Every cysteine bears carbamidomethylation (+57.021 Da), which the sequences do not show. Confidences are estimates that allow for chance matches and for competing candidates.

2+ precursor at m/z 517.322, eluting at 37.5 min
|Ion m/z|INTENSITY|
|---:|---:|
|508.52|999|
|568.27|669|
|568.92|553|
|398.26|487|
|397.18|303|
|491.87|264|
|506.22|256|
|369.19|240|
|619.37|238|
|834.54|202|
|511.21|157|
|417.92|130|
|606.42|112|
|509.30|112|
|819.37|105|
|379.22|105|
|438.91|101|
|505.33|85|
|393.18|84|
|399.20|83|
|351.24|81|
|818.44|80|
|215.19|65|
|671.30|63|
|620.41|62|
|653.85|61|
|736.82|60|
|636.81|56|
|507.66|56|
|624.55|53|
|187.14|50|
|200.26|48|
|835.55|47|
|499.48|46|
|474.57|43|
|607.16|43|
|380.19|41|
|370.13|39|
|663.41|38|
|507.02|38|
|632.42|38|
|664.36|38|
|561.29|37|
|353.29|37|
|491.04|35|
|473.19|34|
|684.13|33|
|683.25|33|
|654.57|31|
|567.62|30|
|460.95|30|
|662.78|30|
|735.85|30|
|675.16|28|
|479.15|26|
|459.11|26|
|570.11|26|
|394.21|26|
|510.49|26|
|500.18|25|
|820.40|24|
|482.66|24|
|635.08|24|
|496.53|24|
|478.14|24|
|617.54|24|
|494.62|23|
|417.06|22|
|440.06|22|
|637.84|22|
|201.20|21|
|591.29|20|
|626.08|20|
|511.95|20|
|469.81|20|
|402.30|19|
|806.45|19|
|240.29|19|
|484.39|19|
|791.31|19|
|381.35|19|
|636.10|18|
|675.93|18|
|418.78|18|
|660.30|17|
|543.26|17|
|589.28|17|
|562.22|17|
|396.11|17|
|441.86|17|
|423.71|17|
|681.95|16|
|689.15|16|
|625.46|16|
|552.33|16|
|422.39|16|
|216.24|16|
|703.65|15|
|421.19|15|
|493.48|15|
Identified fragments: 398.26 is y4, 511.21 is y5 +I, 624.55 is y6 +L, 369.19 is y7²⁺ +L, 834.54 is y8 +P, 417.92 is y8²⁺, 606.42 is y6-H2O, 393.18 is b4-NH3, 505.33 is b5-H2O, 506.22 is b5-NH3, 619.37 is b6-NH3, 508.52 is prec-H2O²⁺, 394.21 is b4-NH3+i, 399.20 is y4+i, 620.41 is b6-NH3+i, 625.46 is y6+i, 835.55 is y8+i
Possible peptides: {"QAPLLIGSTK(+6.02)": 0.98}
Elemental formula: C40[13C]6H82N12O14
Bond coverage: 5 of 9
From protein: Fatty acid synthase (Fasn, P19096)
Protein positions: 317-326
Taxon: Mus musculus
Observed mass: 1032.629 Da

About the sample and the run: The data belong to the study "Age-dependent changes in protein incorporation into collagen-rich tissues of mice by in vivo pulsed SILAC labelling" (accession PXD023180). The origin of the sample is Mus musculus. The sample: treatment: pulsed SILAC heavy lysine diet. The digest was prepared with trypsin. Precursor fragmentation: CID. Expect fragment mass errors of up to 0.5 m/z.